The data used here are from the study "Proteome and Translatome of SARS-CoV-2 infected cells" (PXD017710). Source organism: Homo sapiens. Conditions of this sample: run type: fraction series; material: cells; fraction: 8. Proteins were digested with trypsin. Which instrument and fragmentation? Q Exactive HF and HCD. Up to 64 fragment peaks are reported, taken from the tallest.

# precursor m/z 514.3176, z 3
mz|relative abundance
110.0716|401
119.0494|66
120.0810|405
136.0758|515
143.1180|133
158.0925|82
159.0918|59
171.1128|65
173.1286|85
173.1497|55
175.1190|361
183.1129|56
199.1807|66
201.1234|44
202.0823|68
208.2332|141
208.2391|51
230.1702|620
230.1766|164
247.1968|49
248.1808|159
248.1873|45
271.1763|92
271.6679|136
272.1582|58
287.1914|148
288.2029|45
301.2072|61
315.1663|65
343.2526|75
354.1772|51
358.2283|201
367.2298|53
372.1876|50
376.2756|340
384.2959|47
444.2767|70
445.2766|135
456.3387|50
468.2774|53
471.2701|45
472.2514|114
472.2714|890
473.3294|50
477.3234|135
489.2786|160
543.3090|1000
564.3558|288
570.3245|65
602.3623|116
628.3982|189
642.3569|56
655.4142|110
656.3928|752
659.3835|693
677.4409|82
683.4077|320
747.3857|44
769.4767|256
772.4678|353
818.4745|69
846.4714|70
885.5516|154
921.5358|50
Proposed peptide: (+229.16)-QNALLLGLNSIR (confidence 99%)
Mods: a TMT 6/10/11-plex tag on the N-terminus; Formula: C65[13C]4H122N19[15N]O19; Explained intensity: 59%; Bonds covered: 10 of 11; Taxon: Homo sapiens; Measured neutral mass: 1539.931 Da; Order not shown by the fragments: N9-S10
Peak identities:
| m/z | ion |
|---|---|
| 175.1190 | y1 +R |
| 288.2029 | y2 +I |
| 489.2786 | y4 +NS |
| 602.3623 | y5 +L |
| 659.3835 | y6 +G |
| 772.4678 | y7 +L |
| 885.5516 | y8 +L |
| 358.2283 | b1 +(+229.16)-Q |
| 472.2714 | b2 +N |
| 543.3090 | b3 +A |
| 656.3928 | b4 +L |
| 769.4767 | b5 +L |
| 158.0925 | y1-NH3 |
| 271.1763 | y2-NH3 |
| 471.2701 | y4-H2O |
| 472.2514 | y4-NH3 |
| 642.3569 | y6-NH3 |
| 444.2767 | a2 |
| 628.3982 | a4 |
| 143.1180 | int LG-CO |
| 171.1128 | int LG |
| 173.1286 | int SI-CO |
| 183.1129 | int SI-H2O |
| 201.1234 | int SI |
| 202.0823 | int NS |
| 315.1663 | int LNS |
| 372.1876 | int GLNS |
| 230.1702 | intact tag |